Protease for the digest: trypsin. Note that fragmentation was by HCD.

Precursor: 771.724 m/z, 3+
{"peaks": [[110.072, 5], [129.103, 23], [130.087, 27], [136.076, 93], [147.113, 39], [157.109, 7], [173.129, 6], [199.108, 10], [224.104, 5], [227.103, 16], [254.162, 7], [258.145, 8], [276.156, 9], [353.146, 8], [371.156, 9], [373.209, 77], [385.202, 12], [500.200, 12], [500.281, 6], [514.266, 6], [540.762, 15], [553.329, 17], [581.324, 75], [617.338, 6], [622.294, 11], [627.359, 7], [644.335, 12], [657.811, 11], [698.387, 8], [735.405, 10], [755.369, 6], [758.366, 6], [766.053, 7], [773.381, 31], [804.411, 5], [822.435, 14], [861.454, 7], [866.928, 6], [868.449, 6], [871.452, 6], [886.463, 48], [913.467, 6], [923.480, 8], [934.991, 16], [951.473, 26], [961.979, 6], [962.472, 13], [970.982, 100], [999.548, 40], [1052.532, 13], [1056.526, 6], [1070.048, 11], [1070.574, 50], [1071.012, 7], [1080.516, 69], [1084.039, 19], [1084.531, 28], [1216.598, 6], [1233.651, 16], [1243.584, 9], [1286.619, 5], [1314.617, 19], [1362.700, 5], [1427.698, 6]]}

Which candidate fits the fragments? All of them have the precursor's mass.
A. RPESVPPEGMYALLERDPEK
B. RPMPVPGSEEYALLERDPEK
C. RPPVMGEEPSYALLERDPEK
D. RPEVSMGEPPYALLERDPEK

Option B, RPMPVPGSEEYALLERDPEK. Matched ions (b and y): 22 for A, 28 for B, 24 for C and 22 for D.

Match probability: 0.99
Fragment ions: 970.982 (b(17)^2); 136.076 (imm(Y)); 373.209 (y(3)); 581.324 (b(5)); 1080.516 (b(10)); 1070.574 (y(9)); 886.463 (y(7)); 999.548 (y(8)); 147.113 (y(1)); 773.381 (y(6)); 1084.531 (b(19)^2 isotope); 130.087 (y(1)-NH3); 951.473 (b(9)); 129.103 (y(1)-H2O); 1084.039 (b(19)^2); 1314.617 (b(12)); 553.329 (a(5)); 227.103 (internal PE); 1233.651 (y(10)); 540.762 (b(10)^2); 822.435 (b(8)); 962.472 (b(17)-NH3^2); 500.200 (internal PGSEE); 385.202 (b(3)); 644.335 (y(5)); 622.294 (b(11)^2); 657.811 (b(12)^2); 199.108 (internal PE-CO); 735.405 (b(7)); 371.156 (internal PGSE); 1243.584 (b(11)); 276.156 (y(2)); 258.145 (y(2)-H2O); 923.480 (a(9)); 254.162 (b(2)); 766.053 (p-NH3^3); 866.928 (y(15)^2); 961.979 (b(17)-H2O^2); 1427.698 (b(13)); 755.369 (y(6)-H2O); 913.467 (b(16)^2); 500.281 (y(8)^2); 514.266 (internal LERD); 868.449 (y(7)-H2O); 1362.700 (y(11)); 1286.619 (a(12)); 804.411 (b(8)-H2O)